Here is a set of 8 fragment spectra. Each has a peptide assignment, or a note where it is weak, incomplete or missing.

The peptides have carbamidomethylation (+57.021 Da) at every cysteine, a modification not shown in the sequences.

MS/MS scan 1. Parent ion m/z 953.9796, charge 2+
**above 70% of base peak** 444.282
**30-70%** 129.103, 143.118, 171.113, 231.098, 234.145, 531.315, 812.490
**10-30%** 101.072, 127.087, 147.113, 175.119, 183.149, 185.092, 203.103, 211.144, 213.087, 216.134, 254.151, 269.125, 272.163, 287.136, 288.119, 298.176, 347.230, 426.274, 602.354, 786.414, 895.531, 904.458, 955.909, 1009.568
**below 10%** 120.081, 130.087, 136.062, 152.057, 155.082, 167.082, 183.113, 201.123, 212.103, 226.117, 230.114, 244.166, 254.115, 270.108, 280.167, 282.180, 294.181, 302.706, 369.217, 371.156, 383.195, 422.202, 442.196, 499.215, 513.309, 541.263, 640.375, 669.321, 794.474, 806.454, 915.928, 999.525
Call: AVTEGTQLNT(ph)PLASPLSK
Probability: 0.99
Observed mass: 1905.945 Da | Order not shown by the fragments: A1-V2, E4-T10, P11-L12
Fragment annotation: y(1)+ (147.113), y(2)+ (234.145), y(3)+ (347.230), y(4)+ (444.282), y(5)+ (531.315), y(6)+ (602.354), y(8)+ (812.490), b(2)+ (171.113), b(3)+ (272.163), y(1)-H2O+ (129.103), y(1)-NH3+ (130.087), y(2)-H2O+ (216.134), y(4)-H2O+ (426.274), y(5)-H2O+ (513.309), y(8)-H2O+ (794.474), y(9)-H3PO4+ (895.531), y(10)-H3PO4+ (1009.568), b(3)-H2O+ (254.151), b(4)-H2O+ (383.195), b(6)-H2O+ (541.263), b(7)-H2O+ (669.321), a(2)+ (143.118), a(3)+ (244.166), internal SP-H2O (167.082), internal VT-H2O (183.113), internal PL-CO (183.149), internal SP (185.092), internal VT (201.123), internal TE-CO (203.103), internal PL (211.144), internal TQ-H2O (212.103), internal TE-H2O (213.087), internal TQ (230.114), internal TE (231.098), internal GTQ-H2O (269.125), internal TEG-H2O (270.108), internal SPL-H2O (280.167), internal PLA (282.180), internal GTQ (287.136), internal TEG (288.119), internal SPL (298.176), internal PLAS (369.217), Imm-Q (101.072)

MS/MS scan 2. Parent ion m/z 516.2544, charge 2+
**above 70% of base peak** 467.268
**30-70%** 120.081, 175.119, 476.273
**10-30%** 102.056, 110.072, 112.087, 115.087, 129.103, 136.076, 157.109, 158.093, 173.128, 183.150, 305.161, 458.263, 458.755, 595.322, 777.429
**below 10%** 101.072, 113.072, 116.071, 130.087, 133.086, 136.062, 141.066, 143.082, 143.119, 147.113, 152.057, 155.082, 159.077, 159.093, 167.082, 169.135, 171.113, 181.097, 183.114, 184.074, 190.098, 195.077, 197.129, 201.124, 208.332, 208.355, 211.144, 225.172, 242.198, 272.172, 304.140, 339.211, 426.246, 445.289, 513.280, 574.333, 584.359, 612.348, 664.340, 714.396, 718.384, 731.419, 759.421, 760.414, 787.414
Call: RIS(ph)SSVFR
Probability: 0.90
Competing matches: RISS(ph)SVFR [0.05]
Observed mass: 1030.494 Da | Order not shown by the fragments: R1-S3, S4-F7
Fragment annotation for the first candidate: y(1)+ (175.119), y(5)+ (595.322), y(1)-H2O+ (157.109), y(1)-NH3+ (158.093), y(2)-NH3+ (305.161), y(6)-H3PO4+ (664.340), y(7)-H3PO4+ (777.429), b(3)-H3PO4+ (339.211), b(4)-H3PO4+ (426.246), b(5)-H3PO4+ (513.280), b(6)-H3PO4+ (612.348), b(7)-H3PO4+ (759.421), a(2)+ (242.198), p-H3PO4++ (467.268), Imm-R-NH3 (112.087), Imm-F (120.081), y(1)-NH3+ M+1 (159.093), b(7)-H3PO4+ M+1 (760.414)

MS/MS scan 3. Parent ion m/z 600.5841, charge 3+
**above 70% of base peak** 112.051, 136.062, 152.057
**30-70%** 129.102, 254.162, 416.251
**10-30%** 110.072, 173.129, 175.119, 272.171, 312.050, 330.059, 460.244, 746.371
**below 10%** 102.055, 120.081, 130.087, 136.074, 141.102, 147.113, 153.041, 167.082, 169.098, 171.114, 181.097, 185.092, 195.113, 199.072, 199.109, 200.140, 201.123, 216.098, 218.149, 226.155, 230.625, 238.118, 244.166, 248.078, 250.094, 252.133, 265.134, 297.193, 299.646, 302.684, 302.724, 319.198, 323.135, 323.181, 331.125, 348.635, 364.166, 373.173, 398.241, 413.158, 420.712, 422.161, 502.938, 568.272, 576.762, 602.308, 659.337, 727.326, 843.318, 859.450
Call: RPS(ph)HS(ph)SELSGADPTAK
Probability: 0.50
Competing matches: RPS(ph)HSS(ph)ELSGADPTAK [0.45]
Observed mass: 1798.730 Da
Fragment annotation for the first candidate: y(1)+ (147.113), y(2)+ (218.149), y(3)+ (319.198), y(4)+ (416.251), y(7)+ (659.337), y(8)+ (746.371), y(9)+ (859.450), b(2)+ (254.162), y(1)-H2O+ (129.102), y(1)-NH3+ (130.087), y(2)-H2O+ (200.140), y(2)-NH3+ (201.123), y(4)-H2O+ (398.241), b(3)-H3PO4+ (323.181), b(4)-H3PO4+ (460.244), b(4)-H3PO4++ (230.625), b(7)-H3PO4+ (843.318), b(7)-H3PO4++ (422.161), internal SGA (216.098), internal SGAD (331.125), Imm-E (102.055), Imm-H (110.072)

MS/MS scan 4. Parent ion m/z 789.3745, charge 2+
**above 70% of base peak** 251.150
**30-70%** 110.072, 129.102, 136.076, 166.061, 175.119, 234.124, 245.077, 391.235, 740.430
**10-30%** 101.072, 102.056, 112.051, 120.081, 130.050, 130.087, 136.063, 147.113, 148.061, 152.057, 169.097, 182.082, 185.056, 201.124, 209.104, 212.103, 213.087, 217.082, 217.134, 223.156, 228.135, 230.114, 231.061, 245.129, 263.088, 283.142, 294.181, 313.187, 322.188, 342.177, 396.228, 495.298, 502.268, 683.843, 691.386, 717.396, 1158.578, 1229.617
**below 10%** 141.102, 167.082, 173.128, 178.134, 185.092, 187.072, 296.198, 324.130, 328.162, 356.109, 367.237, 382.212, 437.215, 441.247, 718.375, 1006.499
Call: IHADGTVS(ph)PTQPFK
Probability: 0.70
Competing matches: IHADGT(ph)VSPTQPFK [0.30]
Observed mass: 1576.734 Da
Fragment annotation for the first candidate: y(1)+ (147.113), y(2)+ (294.181), y(3)+ (391.235), y(6)+ (717.396), b(2)+ (251.150), b(3)+ (322.188), b(4)+ (437.215), y(1)-H2O+ (129.102), y(1)-NH3+ (130.087), y(4)-NH3+ (502.268), y(11)-H3PO4+ (1158.578), y(12)-H3PO4+ (1229.617), y(13)-H3PO4++ (683.843), a(2)+ (223.156), internal HAD (324.130), Imm-Q (101.072), Imm-H (110.072), Imm-F (120.081)

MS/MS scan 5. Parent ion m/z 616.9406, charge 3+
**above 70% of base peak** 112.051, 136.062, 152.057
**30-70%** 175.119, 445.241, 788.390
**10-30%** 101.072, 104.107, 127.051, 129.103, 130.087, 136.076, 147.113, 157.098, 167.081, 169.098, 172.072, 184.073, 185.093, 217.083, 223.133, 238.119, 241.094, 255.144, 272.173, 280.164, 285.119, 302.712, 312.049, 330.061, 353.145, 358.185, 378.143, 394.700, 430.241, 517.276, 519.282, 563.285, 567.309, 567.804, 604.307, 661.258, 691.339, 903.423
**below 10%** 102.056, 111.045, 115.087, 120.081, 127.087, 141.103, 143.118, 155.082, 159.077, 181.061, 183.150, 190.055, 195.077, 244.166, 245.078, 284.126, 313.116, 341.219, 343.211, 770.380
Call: GNSAAPLS(ph)PADPSSSSAPR
Probability: 0.90
Competing matches: GNS(ph)AAPLSPADPSSSSAPR [0.05]
Observed mass: 1847.800 Da | Order not shown by the fragments: G1-N2, S3-A10
Fragment annotation for the first candidate: y(1)+ (175.119), y(2)+ (272.173), y(3)+ (343.211), y(4)+ (430.241), y(5)+ (517.276), y(6)+ (604.307), y(7)+ (691.339), y(8)+ (788.390), y(8)++ (394.700), y(9)+ (903.423), b(2)+ (172.072), y(2)-NH3+ (255.144), y(8)-H2O+ (770.380), b(3)-H2O+ (241.094), b(4)-NH3+ (313.116), internal PAD (284.126), internal PLS(ph) (378.143), internal PLS(ph)PAD (661.258)

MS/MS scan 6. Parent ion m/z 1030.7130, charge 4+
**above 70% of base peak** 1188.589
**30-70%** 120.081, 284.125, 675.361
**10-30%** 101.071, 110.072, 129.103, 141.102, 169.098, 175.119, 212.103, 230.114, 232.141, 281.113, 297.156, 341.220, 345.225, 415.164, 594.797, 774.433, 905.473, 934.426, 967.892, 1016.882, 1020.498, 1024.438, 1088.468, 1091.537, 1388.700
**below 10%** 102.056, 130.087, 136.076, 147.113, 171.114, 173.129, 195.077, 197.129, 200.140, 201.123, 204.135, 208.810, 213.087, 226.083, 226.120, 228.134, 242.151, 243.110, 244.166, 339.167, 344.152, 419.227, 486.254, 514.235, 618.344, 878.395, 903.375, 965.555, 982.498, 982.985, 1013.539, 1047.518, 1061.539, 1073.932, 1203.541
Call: no reliable match
Observed mass: 4118.823 Da

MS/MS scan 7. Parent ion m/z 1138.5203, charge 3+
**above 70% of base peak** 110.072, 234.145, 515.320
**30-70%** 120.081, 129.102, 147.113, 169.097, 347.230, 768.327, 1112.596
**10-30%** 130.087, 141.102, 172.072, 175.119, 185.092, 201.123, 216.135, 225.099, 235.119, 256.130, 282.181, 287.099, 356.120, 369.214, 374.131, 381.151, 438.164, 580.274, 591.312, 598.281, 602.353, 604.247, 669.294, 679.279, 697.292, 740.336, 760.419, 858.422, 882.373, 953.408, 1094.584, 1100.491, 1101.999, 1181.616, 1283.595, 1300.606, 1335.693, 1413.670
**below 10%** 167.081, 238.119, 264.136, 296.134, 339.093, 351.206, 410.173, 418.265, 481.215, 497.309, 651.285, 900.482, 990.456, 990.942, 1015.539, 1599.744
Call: no reliable match
Observed mass: 3412.539 Da

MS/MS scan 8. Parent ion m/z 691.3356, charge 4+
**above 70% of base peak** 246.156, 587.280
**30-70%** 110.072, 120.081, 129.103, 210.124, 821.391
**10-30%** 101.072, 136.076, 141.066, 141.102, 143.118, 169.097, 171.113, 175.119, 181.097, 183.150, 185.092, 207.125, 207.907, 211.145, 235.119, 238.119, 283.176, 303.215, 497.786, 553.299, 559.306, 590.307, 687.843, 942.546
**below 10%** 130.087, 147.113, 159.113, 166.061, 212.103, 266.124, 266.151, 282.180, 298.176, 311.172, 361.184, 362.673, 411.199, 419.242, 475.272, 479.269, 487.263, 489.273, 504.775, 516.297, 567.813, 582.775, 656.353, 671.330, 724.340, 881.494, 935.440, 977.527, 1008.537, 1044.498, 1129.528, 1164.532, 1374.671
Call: no reliable match
Observed mass: 2761.313 Da

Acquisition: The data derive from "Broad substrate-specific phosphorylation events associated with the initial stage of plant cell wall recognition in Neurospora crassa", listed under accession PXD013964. Organism of origin: Neurospora crassa. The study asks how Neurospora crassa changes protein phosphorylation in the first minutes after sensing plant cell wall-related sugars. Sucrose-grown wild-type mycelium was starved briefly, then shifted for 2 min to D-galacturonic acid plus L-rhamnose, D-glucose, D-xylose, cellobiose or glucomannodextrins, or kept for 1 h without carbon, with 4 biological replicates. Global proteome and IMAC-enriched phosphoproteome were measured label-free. The experiment used Q Exactive as its mass spectrometer.